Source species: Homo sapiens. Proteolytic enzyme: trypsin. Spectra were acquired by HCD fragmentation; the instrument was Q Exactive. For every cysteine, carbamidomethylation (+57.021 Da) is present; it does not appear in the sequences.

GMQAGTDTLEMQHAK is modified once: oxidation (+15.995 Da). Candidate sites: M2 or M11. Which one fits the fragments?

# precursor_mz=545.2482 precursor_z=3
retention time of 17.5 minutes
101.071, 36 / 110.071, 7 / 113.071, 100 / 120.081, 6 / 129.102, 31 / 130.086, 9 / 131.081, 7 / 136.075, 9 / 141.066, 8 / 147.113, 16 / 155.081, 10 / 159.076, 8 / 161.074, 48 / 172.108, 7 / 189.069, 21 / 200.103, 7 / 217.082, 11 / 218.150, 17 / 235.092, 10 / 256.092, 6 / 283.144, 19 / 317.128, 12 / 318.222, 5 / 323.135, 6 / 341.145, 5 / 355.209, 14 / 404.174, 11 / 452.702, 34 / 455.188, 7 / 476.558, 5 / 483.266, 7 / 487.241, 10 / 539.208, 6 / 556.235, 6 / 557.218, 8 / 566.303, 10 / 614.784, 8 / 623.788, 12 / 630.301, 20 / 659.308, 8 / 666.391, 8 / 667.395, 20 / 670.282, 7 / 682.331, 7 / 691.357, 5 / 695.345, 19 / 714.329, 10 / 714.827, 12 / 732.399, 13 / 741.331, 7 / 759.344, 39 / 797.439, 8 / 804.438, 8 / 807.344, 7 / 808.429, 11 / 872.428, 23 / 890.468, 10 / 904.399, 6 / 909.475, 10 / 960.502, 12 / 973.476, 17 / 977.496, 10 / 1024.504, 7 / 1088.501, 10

M11 is the modified position, so the peptide reads GMQAGTDTLEM[Oxidation]QHAK. Agreement with b2 at 189.069, y6 at 759.344 and y7 at 872.428 is found for M11 but not for M2.

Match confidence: near certain, 99%
Fragment matches:
161.074  a2
759.344  y6
101.071  imm Q
129.102  y1-H2O
872.428  y7
189.069  b2
630.301  y5
695.345  y6-CH4SO
973.476  y8
218.150  y2
147.113  y1
355.209  y3
317.128  b3
623.788  y11 2+
714.827  y13-NH3 2+
808.429  y7-CH4SO
487.241  y8 2+
566.303  y5-CH4SO
1088.501  y9
714.329  y13-H2O 2+
909.475  y8-CH4SO
130.086  y1-NH3
659.308  y12 2+
614.784  y11-H2O 2+
741.331  y6-H2O
483.266  y4
110.071  imm H
1024.504  y9-CH4SO